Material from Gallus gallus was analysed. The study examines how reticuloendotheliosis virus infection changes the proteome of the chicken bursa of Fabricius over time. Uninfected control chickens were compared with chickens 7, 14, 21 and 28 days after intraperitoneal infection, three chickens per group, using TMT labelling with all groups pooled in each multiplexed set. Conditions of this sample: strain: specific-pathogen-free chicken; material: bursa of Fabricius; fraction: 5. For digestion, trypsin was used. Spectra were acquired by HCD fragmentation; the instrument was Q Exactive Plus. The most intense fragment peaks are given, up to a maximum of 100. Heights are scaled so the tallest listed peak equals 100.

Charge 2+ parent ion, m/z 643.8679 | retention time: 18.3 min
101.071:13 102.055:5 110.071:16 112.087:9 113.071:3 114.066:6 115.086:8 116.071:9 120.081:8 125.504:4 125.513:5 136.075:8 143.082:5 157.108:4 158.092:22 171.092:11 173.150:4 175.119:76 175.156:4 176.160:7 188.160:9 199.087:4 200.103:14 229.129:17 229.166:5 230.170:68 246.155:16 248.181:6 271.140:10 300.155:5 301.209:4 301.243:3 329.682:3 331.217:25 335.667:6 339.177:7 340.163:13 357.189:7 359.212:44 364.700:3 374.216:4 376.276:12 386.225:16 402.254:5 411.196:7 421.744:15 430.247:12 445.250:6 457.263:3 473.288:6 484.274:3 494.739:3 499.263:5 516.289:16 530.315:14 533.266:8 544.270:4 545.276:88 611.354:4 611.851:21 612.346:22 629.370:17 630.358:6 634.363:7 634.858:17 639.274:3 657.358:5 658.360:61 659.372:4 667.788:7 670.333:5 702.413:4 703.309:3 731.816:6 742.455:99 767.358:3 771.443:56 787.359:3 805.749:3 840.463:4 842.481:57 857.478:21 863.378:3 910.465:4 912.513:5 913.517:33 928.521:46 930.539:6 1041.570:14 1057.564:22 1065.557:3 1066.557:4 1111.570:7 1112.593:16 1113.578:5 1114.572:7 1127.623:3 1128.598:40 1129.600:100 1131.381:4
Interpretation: (tmt)-EADLLAAQAR
Certainty: 99%
Also possible: none
Molecular formula: C52[13C]4H96N15[15N]O18
Share of listed intensity explained: 63%
Bonds covered: 9 of 9
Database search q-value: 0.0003
Neutral mass: 1285.721 Da
Residues whose order the peaks leave open: none
What each peak is: 101.071 (imm. Q) | 102.055 (imm. E) | 112.087 (imm. R-NH3) | 115.086 (int. AA-CO) | 143.082 (int. AA) | 157.108 (y1-H2O) | 158.092 (y1-NH3) | 175.119 (y1) | 200.103 (int. AQ) | 229.129 (y2-NH3) | 230.170 (whole tag) | 246.155 (y2) | 271.140 (int. AAQ) | 300.155 (int. ADL) | 331.217 (a1) | 357.189 (y3-NH3) | 359.212 (b1) | 374.216 (y3) | 402.254 (a2) | 430.247 (b2) | 445.250 (y4) | 499.263 (y5-NH3) | 516.289 (y5) | 545.276 (b3) | 612.346 (y6-NH3) | 629.370 (y6) | 634.858 (precursor-H2O++) | 658.360 (b4) | 742.455 (y7) | 771.443 (b5) | 840.463 (y8-NH3) | 842.481 (b6) | 857.478 (y8) | 913.517 (b7) | 928.521 (y9) | 1041.570 (b8)